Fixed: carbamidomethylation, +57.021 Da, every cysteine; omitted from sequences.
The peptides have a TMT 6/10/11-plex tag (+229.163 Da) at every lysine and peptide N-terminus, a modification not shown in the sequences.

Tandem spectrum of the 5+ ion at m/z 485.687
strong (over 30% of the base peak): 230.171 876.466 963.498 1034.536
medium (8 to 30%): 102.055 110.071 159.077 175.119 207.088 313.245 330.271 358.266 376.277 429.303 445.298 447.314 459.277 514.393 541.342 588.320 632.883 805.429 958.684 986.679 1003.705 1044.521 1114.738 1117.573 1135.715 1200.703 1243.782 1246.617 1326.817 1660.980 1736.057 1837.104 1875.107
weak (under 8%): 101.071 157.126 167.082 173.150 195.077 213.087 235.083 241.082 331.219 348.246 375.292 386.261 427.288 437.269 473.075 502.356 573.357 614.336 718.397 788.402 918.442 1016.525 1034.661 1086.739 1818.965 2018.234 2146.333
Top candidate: TQETNKETKTEAK
Confidence: high
Modified residues: only the fixed ones
Molecular formula: C93[13C]16H186N22[15N]4O34
Calculated mass: 2423.4043 Da
Bonds covered: 10 of 12
From protein: DNA polymerase delta subunit 3 (POLD3, Q15054)
Neutral mass: 2423.399 Da
Residues whose order the peaks leave open: K9-E11
Fragment matches: y1+ 376.277 | y2+ 447.314 | y5+ 1034.661 | y6+ 1135.715 | y7++ 632.883 | y8+++ 541.342 | y9+ 1736.057 | y10+ 1837.104 | b1+ 331.219 | b2+ 459.277 | b3+ 588.320 | y1-H2O+ 358.266 | y2-H2O+ 429.303 | imm Q 101.071 | imm E 102.055 | intact tag 230.171

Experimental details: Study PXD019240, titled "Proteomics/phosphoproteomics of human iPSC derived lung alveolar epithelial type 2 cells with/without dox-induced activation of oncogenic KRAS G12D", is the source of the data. Origin (species): Homo sapiens. Enzyme used for proteolysis: trypsin. Mass spectrometer: Q Exactive HF-X. Note that fragments of known charge are reported as if singly charged.